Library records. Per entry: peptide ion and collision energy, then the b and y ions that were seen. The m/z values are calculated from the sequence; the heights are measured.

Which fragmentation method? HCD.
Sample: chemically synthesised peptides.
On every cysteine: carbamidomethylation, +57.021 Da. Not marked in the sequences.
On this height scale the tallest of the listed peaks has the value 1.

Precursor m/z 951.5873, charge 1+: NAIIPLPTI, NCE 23
mz: 299.171, int: 0.18 <b3+>
mz: 330.202, int: 0.23 <y3+>
mz: 412.255, int: 0.23 <b4+>
mz: 509.308, int: 0.08 <b5+>
mz: 540.339, int: 1.00 <y5+>
mz: 622.392, int: 0.17 <b6+>
mz: 653.423, int: 0.10 <y6+>
mz: 766.507, int: 0.02 <y7+>
mz: 820.493, int: 0.02 <b8+>

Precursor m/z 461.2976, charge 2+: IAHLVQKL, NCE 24
mz: 132.102, int: 0.05 <y1+>
mz: 185.128, int: 0.07 <b2+>
mz: 260.197, int: 0.15 <y2+>
mz: 322.187, int: 0.23 <b3+>
mz: 369.237, int: 1.00 <y6++>
mz: 388.255, int: 0.05 <y3+>
mz: 395.750, int: 0.19 <b7++>
mz: 404.756, int: 0.44 <y7++>
mz: 435.271, int: 0.13 <b4+>
mz: 487.324, int: 0.14 <y4+>
mz: 534.340, int: 0.16 <b5+>
mz: 600.408, int: 0.20 <y5+>
mz: 662.398, int: 0.30 <b6+>
mz: 737.467, int: 0.19 <y6+>
mz: 790.493, int: 0.04 <b7+>
mz: 808.504, int: 0.10 <y7+>

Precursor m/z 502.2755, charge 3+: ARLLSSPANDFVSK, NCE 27
mz: 147.113, int: 0.04 <y1+>
mz: 228.146, int: 0.01 <b2+>
mz: 234.145, int: 0.12 <y2+>
mz: 314.692, int: 0.02 <b6++>
mz: 333.213, int: 0.06 <y3+>
mz: 341.230, int: 0.03 <b3+>
mz: 355.179, int: 0.02 <y6++>
mz: 363.219, int: 0.06 <b7++>
mz: 398.737, int: 0.02 <b8++>
mz: 439.224, int: 1.00 <y8++>
mz: 454.314, int: 0.11 <b4+>
mz: 480.282, int: 0.11 <y4+>
mz: 482.740, int: 0.06 <y9++>
mz: 541.346, int: 0.17 <b5+>
mz: 595.309, int: 0.12 <y5+>
mz: 628.378, int: 0.93 <b6+>
mz: 709.352, int: 0.49 <y6+>
mz: 780.389, int: 0.29 <y7+>
mz: 796.468, int: 0.07 <b8+>
mz: 877.441, int: 0.22 <y8+>
mz: 1025.537, int: 0.01 <b10+>

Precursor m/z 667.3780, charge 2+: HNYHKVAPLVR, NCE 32
mz: 175.119, int: 0.41 <y1+>
mz: 252.109, int: 0.97 <b2+>
mz: 415.172, int: 0.41 <b3+>
mz: 460.295, int: 0.24 <y8++>
mz: 484.324, int: 0.31 <y4+>
mz: 541.827, int: 0.10 <y9++>
mz: 552.231, int: 0.24 <b4+>
mz: 555.361, int: 0.48 <y5+>
mz: 598.849, int: 0.52 <y10++>
mz: 654.430, int: 0.90 <y6+>
mz: 680.326, int: 0.17 <b5+>
mz: 779.395, int: 0.07 <b6+>
mz: 782.525, int: 1.00 <y7+>
mz: 850.432, int: 0.10 <b7+>
mz: 919.584, int: 0.86 <y8+>
mz: 1082.647, int: 0.86 <y9+>
mz: 1159.637, int: 0.03 <b10+>
mz: 1196.690, int: 0.21 <y10+>

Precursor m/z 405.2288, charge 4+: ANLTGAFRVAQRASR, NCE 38
mz: 175.119, int: 0.40 <y1+>
mz: 186.087, int: 0.55 <b2+>
mz: 245.148, int: 0.03 <y4++>
mz: 262.151, int: 0.12 <y2+>
mz: 263.156, int: 0.01 <y7+++>
mz: 299.171, int: 0.03 <b3+>
mz: 309.178, int: 0.03 <y5++>
mz: 333.188, int: 0.26 <y3+>
mz: 344.696, int: 0.13 <y6++>
mz: 364.212, int: 0.07 <y9+++>
mz: 387.892, int: 0.10 <y10+++>
mz: 394.230, int: 0.29 <y7++>
mz: 406.899, int: 1.00 <y11+++>
mz: 429.242, int: 0.05 <b12+++>
mz: 440.581, int: 0.85 <y12+++>
mz: 478.276, int: 0.40 <y13+++>
mz: 481.932, int: 0.09 <b14+++>
mz: 489.289, int: 0.02 <y4+>
mz: 516.290, int: 0.12 <y14+++>
mz: 545.815, int: 0.02 <y9++>
mz: 565.309, int: 0.02 <b11++>
mz: 581.334, int: 0.02 <y10++>
mz: 609.844, int: 0.12 <y11++>
mz: 617.348, int: 0.02 <y5+>
mz: 643.360, int: 0.08 <b12++>
mz: 660.368, int: 0.13 <y12++>
mz: 688.385, int: 0.02 <y6+>
mz: 787.453, int: 0.02 <y7+>
mz: 831.447, int: 0.02 <b8+>

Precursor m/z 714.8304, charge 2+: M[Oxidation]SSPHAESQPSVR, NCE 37
mz: 175.119, int: 0.16 <y1+>
mz: 235.075, int: 0.22 <b2+>
mz: 322.107, int: 0.04 <b3+>
mz: 361.219, int: 0.03 <y3+>
mz: 458.272, int: 0.29 <y4+>
mz: 505.754, int: 0.59 <y9++>
mz: 554.281, int: 0.41 <y10++>
mz: 556.218, int: 0.03 <b5+>
mz: 586.331, int: 0.08 <y5+>
mz: 597.797, int: 0.04 <y11++>
mz: 641.313, int: 0.03 <y12++>
mz: 673.363, int: 0.33 <y6+>
mz: 802.405, int: 0.49 <y7+>
mz: 873.442, int: 1.00 <y8+>
mz: 1010.501, int: 0.29 <y9+>
mz: 1107.554, int: 0.42 <y10+>
mz: 1194.586, int: 0.03 <y11+>

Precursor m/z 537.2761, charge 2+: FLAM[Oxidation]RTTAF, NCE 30
mz: 166.086, int: 0.50 <y1+>
mz: 237.123, int: 0.13 <y2+>
mz: 261.160, int: 0.25 <b2+>
mz: 419.218, int: 0.09 <b7++>
mz: 463.742, int: 0.10 <y8++>
mz: 595.320, int: 0.06 <y5+>
mz: 742.355, int: 0.09 <y6+>
mz: 813.392, int: 1.00 <y7+>
mz: 837.429, int: 0.08 <b7+>
mz: 908.466, int: 0.17 <b8+>
mz: 926.476, int: 0.14 <y8+>

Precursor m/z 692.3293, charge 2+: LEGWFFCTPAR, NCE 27
mz: 175.119, int: 0.03 <y1+>
mz: 243.134, int: 0.36 <b2+>
mz: 300.155, int: 0.19 <b3+>
mz: 343.209, int: 0.16 <y3+>
mz: 444.257, int: 0.13 <y4+>
mz: 449.716, int: 0.06 <y7++>
mz: 486.235, int: 0.12 <b4+>
mz: 542.755, int: 0.03 <y8++>
mz: 571.266, int: 0.03 <y9++>
mz: 604.287, int: 0.32 <y5+>
mz: 633.303, int: 0.07 <b5+>
mz: 635.787, int: 0.03 <y10++>
mz: 751.356, int: 0.69 <y6+>
mz: 780.372, int: 0.02 <b6+>
mz: 898.424, int: 1.00 <y7+>
mz: 1084.503, int: 0.11 <y8+>
mz: 1141.525, int: 0.65 <y9+>
mz: 1270.567, int: 0.06 <y10+>

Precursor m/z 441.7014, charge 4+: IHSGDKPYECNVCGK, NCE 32
mz: 147.113, int: 0.25 <y1+>
mz: 182.586, int: 0.01 <y3++>
mz: 204.134, int: 0.48 <y2+>
mz: 232.120, int: 0.04 <y4++>
mz: 251.150, int: 0.64 <b2+>
mz: 338.182, int: 0.09 <b3+>
mz: 364.165, int: 1.00 <y3+>
mz: 368.193, int: 0.04 <b7++>
mz: 449.725, int: 0.16 <b8++>
mz: 463.233, int: 0.16 <y4+>
mz: 510.231, int: 0.09 <b5+>
mz: 514.246, int: 0.20 <b9++>
mz: 577.276, int: 0.06 <y5+>
mz: 594.261, int: 0.10 <b10++>
mz: 638.326, int: 0.05 <b6+>
mz: 651.283, int: 0.04 <b11++>

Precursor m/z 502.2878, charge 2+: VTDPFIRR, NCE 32
mz: 175.119, int: 0.18 <y1+>
mz: 201.123, int: 0.03 <b2+>
mz: 344.716, int: 1.00 <y5++>
mz: 402.230, int: 0.03 <y6++>
mz: 452.754, int: 0.04 <y7++>
mz: 591.373, int: 0.01 <y4+>
mz: 688.425, int: 0.06 <y5+>
mz: 829.457, int: 0.02 <b7+>
mz: 904.500, int: 0.01 <y7+>

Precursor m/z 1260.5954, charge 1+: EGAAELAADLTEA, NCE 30
mz: 258.108, int: 0.72 <b3+>
mz: 329.146, int: 0.67 <b4+>
mz: 458.188, int: 0.67 <b5+>
mz: 571.272, int: 0.67 <b6+>
mz: 642.309, int: 1.00 <b7+>
mz: 713.346, int: 0.57 <b8+>
mz: 828.373, int: 0.84 <b9+>

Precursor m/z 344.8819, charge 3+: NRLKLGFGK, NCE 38
mz: 147.113, int: 0.43 <y1+>
mz: 204.134, int: 1.00 <y2+>
mz: 271.151, int: 0.93 <b2+>
mz: 313.211, int: 0.04 <b5++>
mz: 341.722, int: 0.02 <b6++>
mz: 351.203, int: 0.21 <y3+>
mz: 384.235, int: 0.26 <b3+>
mz: 408.224, int: 0.36 <y4+>
mz: 512.330, int: 0.43 <b4+>
mz: 521.308, int: 0.08 <y5+>
mz: 682.436, int: 0.02 <b6+>